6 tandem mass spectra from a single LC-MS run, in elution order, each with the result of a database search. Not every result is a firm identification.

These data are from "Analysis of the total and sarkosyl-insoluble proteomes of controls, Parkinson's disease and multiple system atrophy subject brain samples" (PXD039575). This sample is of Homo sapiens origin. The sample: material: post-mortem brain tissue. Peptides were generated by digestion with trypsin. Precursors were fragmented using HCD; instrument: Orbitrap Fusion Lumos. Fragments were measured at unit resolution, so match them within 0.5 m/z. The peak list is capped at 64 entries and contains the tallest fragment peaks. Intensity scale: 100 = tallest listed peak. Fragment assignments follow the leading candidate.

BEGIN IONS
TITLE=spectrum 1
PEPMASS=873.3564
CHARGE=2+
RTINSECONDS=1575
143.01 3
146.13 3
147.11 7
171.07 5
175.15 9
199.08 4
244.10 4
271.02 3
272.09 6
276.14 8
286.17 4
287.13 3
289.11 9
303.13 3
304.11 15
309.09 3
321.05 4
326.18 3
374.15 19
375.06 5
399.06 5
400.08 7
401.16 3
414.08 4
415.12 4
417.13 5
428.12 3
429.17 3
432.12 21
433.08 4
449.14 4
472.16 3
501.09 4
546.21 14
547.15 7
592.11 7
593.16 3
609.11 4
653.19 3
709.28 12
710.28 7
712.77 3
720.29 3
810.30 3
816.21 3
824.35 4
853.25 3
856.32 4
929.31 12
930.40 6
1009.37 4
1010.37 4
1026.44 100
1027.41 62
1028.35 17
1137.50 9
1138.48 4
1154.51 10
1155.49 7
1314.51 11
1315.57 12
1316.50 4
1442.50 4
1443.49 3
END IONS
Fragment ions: 175.15 y1 | 303.13 y2 | 374.15 y3 | 546.21 y5 | 709.28 y6 | 929.31 y8 | 1026.44 y9 | 1154.51 y10 | 1314.51 y11 | 1442.50 y12 | 304.11 b2 | 432.12 b3 | 592.11 b4 | 720.29 b5 | 1443.49 b12 | 472.16 y4-NH3 | 1137.50 y10-NH3 | 414.08 b3-H2O | 856.32 b7-H2O | 147.11 a1 | 276.14 a2 | 375.06 y3+i | 433.08 b3+i | 593.16 b4+i | 710.28 y6+i | 930.40 y8+i | 1027.41 y9+i | 1138.48 y10-NH3+i | 1155.49 y10+i
Sequence: C[+71.0371]EQC[+57.0215]QPGYYGDAQR
Est. probability: 70%

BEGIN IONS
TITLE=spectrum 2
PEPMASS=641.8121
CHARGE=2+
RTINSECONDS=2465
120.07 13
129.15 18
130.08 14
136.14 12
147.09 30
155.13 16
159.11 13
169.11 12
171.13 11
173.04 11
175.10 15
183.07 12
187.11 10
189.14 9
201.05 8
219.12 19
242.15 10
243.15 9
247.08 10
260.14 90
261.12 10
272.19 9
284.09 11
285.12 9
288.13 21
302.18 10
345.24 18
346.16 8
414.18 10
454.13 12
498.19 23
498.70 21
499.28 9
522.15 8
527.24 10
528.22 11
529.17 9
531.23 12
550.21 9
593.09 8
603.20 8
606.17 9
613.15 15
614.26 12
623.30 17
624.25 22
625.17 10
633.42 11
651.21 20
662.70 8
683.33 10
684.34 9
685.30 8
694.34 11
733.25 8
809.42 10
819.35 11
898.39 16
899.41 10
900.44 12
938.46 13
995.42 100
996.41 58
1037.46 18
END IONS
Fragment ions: 345.24 y3 | 531.23 y5 | 694.34 y6 | 898.39 y8 | 995.42 y9 | 498.19 y9^2 | 288.13 b2 | 809.42 b7 | 938.46 b8 | 129.15 y1-H2O | 260.14 a2 | 414.18 a4 | 147.09 y1 or a1 | 120.07 immonium F | 136.14 immonium Y | 899.41 y8+i | 996.41 y9+i
Sequence: C[+71.0371]LPGFYGEPTK
Est. probability: 75%

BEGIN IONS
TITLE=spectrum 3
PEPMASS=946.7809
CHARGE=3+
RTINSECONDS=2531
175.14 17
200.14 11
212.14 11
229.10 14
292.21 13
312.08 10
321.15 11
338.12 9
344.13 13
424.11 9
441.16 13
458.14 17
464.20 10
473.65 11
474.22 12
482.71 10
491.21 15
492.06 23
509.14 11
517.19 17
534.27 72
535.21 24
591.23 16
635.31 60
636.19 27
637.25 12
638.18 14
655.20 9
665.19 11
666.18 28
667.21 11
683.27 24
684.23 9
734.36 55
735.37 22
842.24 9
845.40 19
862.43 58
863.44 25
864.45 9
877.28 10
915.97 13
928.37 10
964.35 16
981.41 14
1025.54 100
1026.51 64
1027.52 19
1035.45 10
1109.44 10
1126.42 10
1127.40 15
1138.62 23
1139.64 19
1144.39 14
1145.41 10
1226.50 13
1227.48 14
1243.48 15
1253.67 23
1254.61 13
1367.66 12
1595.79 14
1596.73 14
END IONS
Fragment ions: 175.14 y1 | 338.12 y2 | 534.27 y4 | 635.31 y5 | 734.36 y6 | 862.43 y7 | 1025.54 y8 | 1138.62 y9 | 1253.67 y10 | 1367.66 y11 | 1595.79 y13 | 200.14 b2 | 509.14 b5 | 683.27 b6 | 981.41 b9 | 1144.39 b10 | 1243.48 b11 | 321.15 y2-NH3 | 845.40 y7-NH3 | 665.19 b6-H2O | 666.18 b6-NH3 | 877.28 b8-NH3 | 964.35 b9-NH3 | 1126.42 b10-H2O | 1127.40 b10-NH3 | 1226.50 b11-NH3 | 344.13 a4 | 491.21 b5-H2O or b9^2 | 535.21 y4+i | 636.19 y5+i | 667.21 b6-NH3+i | 684.23 b6+i | 735.37 y6+i | 863.44 y7+i | 1026.51 y8+i | 1139.64 y9+i | 1145.41 b10+i | 1254.61 y10+i | 1596.73 y13+i
Sequence: QATAHC[+71.0371]PNSYVNNNDIYQVTPVYR
Est. probability: 90%

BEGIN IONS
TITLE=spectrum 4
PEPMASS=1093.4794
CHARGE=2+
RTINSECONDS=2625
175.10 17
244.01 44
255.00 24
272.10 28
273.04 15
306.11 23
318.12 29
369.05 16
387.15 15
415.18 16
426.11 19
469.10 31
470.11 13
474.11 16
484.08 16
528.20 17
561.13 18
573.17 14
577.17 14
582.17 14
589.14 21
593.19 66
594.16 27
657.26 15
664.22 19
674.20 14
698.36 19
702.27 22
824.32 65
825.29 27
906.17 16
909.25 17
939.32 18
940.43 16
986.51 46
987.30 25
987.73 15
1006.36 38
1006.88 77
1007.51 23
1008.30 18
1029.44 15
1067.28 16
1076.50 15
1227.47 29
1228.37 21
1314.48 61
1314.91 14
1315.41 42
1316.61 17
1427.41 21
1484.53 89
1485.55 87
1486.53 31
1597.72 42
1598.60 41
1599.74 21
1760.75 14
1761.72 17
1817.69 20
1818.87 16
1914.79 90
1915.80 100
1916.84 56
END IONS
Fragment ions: 175.10 y1 | 593.19 y5 | 664.22 y6 | 824.32 y7 | 939.32 y8 | 1067.28 y9 | 1227.47 y10 | 1314.48 y11 | 1427.41 y12 | 1484.53 y13 | 1597.72 y14 | 1760.75 y15 | 1817.69 y16 | 1914.79 y17 | 1006.88 y18^2 | 272.10 b2 | 369.05 b3 | 426.11 b4 | 589.14 b5 | 702.27 b6 | 255.00 b2-NH3 | 244.01 a2 | 561.13 a5 | 674.20 a6 | 594.16 y5+i | 825.29 y7+i | 1228.37 y10+i | 1485.55 y13+i | 1598.60 y14+i | 1761.72 y15+i | 1818.87 y16+i | 1915.80 y17+i
Sequence: C[+71.0371]PPGYIGLSC[+57.0215]QDC[+57.0215]APGYTR
Est. probability: 90%

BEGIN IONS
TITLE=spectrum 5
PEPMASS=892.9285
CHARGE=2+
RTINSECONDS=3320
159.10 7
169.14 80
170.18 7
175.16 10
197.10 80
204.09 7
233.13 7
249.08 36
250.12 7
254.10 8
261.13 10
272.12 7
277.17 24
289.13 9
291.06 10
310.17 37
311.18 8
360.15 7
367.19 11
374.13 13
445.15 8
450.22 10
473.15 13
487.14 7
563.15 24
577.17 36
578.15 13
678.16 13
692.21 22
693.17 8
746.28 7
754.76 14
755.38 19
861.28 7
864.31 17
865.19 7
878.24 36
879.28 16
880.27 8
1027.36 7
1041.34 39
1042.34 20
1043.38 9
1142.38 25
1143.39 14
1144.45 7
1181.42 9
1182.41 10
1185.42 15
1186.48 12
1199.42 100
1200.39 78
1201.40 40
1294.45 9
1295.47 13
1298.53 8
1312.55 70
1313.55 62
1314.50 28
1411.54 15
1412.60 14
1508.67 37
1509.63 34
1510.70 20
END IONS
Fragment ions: 175.16 y1 | 289.13 y2 | 577.17 y4 | 692.21 y5 | 878.24 y6 | 1041.34 y7 | 1142.38 y8 | 1199.42 y9 | 1312.55 y10 | 1411.54 y11 | 1508.67 y12 | 754.76 y12^2 | 277.17 b2 | 374.13 b3 | 473.15 b4 | 272.12 y2-NH3 | 861.28 y6-NH3 | 1181.42 y9-H2O | 1182.41 y9-NH3 | 1294.45 y10-H2O | 1295.47 y10-NH3 | 249.08 a2 | 445.15 y3-H2O or a4 | 159.10 immonium W | 578.15 y4+i | 693.17 y5+i | 879.28 y6+i | 1042.34 y7+i | 1143.39 y8+i | 1200.39 y9+i | 1313.55 y10+i | 1412.60 y11+i | 1509.63 y12+i
Sequence: IYPVLGTYWDNC[+71.0371]NR
Est. probability: 75%

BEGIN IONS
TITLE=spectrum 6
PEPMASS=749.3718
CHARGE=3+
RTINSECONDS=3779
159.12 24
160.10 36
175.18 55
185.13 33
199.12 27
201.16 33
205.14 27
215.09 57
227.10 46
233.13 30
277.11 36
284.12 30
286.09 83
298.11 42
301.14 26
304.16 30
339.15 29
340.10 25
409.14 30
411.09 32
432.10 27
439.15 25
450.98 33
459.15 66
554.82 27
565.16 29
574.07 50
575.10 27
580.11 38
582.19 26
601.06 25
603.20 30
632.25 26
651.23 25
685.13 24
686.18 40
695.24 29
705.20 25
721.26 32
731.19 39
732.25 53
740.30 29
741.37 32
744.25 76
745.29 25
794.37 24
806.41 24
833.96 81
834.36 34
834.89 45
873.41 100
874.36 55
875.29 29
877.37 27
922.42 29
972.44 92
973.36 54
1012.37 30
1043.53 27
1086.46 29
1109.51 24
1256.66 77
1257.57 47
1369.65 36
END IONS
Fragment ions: 175.18 y1 | 459.15 y3 | 574.07 y4 | 744.25 y6 | 873.41 y7 | 972.44 y8 | 1256.66 y11 | 1369.65 y12 | 685.13 y12^2 | 721.26 y13^2 | 833.96 y15^2 | 233.13 b2 | 304.16 b3 | 450.98 b4 | 580.11 b5 | 339.15 b6^2 | 806.41 b7 | 877.37 b8 | 439.15 b8^2 | 286.09 b3-H2O | 205.14 a2 | 745.29 y6+i | 874.36 y7+i | 973.36 y8+i | 1257.57 y11+i
Sequence: MTAFEPEALGNLVEGLDFHR
Est. probability: 99%